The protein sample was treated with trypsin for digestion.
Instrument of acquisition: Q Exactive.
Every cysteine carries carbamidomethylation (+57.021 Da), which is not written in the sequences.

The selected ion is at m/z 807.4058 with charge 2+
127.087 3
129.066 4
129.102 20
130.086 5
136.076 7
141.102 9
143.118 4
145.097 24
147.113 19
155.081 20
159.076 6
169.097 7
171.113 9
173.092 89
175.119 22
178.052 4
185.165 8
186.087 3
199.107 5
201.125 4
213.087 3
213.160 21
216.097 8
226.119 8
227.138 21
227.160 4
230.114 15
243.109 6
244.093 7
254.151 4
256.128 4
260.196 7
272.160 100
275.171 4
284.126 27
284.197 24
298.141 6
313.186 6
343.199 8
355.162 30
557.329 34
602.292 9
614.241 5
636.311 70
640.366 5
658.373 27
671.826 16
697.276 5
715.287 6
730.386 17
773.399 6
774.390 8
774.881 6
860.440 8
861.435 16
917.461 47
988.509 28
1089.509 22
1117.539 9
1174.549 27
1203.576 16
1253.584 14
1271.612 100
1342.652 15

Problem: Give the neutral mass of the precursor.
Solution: With 1.00728 as the proton mass, (m/z − 1.00728) × 2 = 1612.797 Da.

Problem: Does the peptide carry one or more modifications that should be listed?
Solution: No, there is none to report.

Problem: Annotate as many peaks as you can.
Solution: y1 147.11; y2 260.20; y5 557.33; y6 658.37; y7 773.40; y8 860.44; y9 917.46; y11 1117.54; y12 1174.55; y13 1271.61; y13²⁺ 636.31; y14 1342.65; y14²⁺ 671.83; b2 173.09; b3 272.16; b4 343.20; y1-H2O 129.10; y1-NH3 130.09; y6-H2O 640.37; b2-H2O 155.08; b3-H2O 254.15; a2 145.10; internal AG 129.07; internal AP-CO 141.10; internal AV-CO 143.12; internal AP 169.10; internal AV 171.11; internal TP 199.11; internal AGS 216.10; internal APG 226.12; internal PGE 284.13; internal PAE 298.14; internal APGE 355.16

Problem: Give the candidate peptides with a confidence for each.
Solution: TAVAPGEAGSDTPAELK - very strong

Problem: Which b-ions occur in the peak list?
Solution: b2, b3 and b4.

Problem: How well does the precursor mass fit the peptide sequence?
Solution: Since the calculated m/z is 807.4045, the error works out to +1.6 ppm.